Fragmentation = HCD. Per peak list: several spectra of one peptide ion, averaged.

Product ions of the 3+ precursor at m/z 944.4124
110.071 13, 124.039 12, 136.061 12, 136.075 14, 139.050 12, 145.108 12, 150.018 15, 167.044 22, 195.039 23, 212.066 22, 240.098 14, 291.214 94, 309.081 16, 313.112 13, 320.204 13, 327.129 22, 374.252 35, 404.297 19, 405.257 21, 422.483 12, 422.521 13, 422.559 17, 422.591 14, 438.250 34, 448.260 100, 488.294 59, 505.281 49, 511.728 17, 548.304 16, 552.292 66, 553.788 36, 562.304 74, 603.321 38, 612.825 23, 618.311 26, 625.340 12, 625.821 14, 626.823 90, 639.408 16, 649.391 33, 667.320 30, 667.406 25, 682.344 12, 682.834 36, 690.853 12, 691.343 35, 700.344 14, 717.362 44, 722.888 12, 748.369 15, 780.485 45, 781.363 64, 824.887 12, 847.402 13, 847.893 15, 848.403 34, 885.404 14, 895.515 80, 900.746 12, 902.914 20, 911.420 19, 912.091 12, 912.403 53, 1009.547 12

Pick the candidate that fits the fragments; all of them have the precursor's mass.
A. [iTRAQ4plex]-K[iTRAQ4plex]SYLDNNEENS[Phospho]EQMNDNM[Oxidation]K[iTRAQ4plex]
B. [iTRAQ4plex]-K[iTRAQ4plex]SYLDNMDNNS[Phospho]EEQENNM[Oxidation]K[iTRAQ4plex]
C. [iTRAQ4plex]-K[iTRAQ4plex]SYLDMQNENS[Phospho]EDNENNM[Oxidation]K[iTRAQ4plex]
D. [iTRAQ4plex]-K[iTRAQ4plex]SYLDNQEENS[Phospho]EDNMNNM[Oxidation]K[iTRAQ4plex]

A, [iTRAQ4plex]-K[iTRAQ4plex]SYLDNNEENS[Phospho]EQMNDNM[Oxidation]K[iTRAQ4plex]. Counting the matched b and y ions gives 16 for A, 9 for B, 7 for C and 10 for D.

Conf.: 99%
Annotated peaks: 136.08: imm Y | 145.11: whole tag | 291.21: y1 | 374.25: y2-CH4SO | 438.25: y2 | 448.26: b5^2 | 488.29: y3-CH4SO | 505.28: b6^2 | 511.73: y7-H2O^2 | 552.29: y3 | 553.79: b7-NH3^2 | 562.30: b7^2 | 603.32: y4-CH4SO | 618.31: b8-NH3^2 | 626.82: b8^2 | 639.41: a3 | 649.39: b3-H2O | 667.32: y4 | 667.41: b3 | 682.34: b9-H2O^2 | 682.83: b9-NH3^2 | 691.34: b9^2 | 717.36: y5-CH4SO | 748.37: b10^2 | 780.49: b4 | 781.36: y5 | 847.40: b12-H3PO4^2 | 847.89: b12-H3PO4^2+i | 848.40: y6-CH4SO | 895.52: b5 | 911.42: b13-H3PO4^2 | 912.40: y6 | 1009.55: b6